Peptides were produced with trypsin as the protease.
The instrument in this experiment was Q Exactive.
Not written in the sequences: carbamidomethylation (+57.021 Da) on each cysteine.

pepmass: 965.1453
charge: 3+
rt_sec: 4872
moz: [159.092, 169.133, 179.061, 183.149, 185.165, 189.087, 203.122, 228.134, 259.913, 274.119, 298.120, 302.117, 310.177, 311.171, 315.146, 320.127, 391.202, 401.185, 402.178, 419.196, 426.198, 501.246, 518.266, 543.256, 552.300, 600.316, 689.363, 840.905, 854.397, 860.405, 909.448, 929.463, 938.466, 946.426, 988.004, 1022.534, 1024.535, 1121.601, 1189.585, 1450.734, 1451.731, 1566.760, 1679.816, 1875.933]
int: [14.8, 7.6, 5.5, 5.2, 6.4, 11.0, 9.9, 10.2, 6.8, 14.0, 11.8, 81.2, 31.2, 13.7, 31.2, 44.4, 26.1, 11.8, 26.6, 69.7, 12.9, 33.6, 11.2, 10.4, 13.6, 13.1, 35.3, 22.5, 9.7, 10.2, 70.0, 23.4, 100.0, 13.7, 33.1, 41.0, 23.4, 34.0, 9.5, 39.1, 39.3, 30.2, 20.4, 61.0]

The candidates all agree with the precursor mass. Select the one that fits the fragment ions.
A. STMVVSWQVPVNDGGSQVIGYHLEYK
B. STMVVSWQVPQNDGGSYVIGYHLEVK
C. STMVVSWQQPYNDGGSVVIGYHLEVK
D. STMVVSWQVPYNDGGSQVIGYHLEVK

The answer is STMVVSWQVPVNDGGSQVIGYHLEYK, option A. b and y ions matched in the spectrum: 15 for A, 7 for B, 5 for C and 7 for D.

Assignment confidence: very high, 99%
Marked peaks:
| m/z | ion |
|---|---|
| 938.466 | y17(2+) |
| 302.117 | b3-H2O |
| 909.448 | y7 |
| 419.196 | b4 |
| 1875.933 | y17 |
| 320.127 | b3 |
| 1022.534 | y8 |
| 1451.731 | y13 iso1 |
| 1450.734 | y13 |
| 689.363 | y5 |
| 1121.601 | y9 |
| 501.246 | int(VSWQ) |
| 988.004 | y18(2+) |
| 310.177 | y2 |
| 315.146 | int(WQ) |
| 402.178 | int(SWQ) |
| 391.202 | a4 |
| 929.463 | y17-H2O(2+) |
| 1679.816 | y15 |
| 159.092 | imm(W) |
| 274.119 | int(SW) |
| 311.171 | int(PVN) |
| 552.300 | y4 |
| 426.198 | int(PVND) |
| 401.185 | b4-H2O |
| 518.266 | b5 |
| 189.087 | b2 |
| 543.256 | int(YHLE) |
| 228.134 | int(QV) |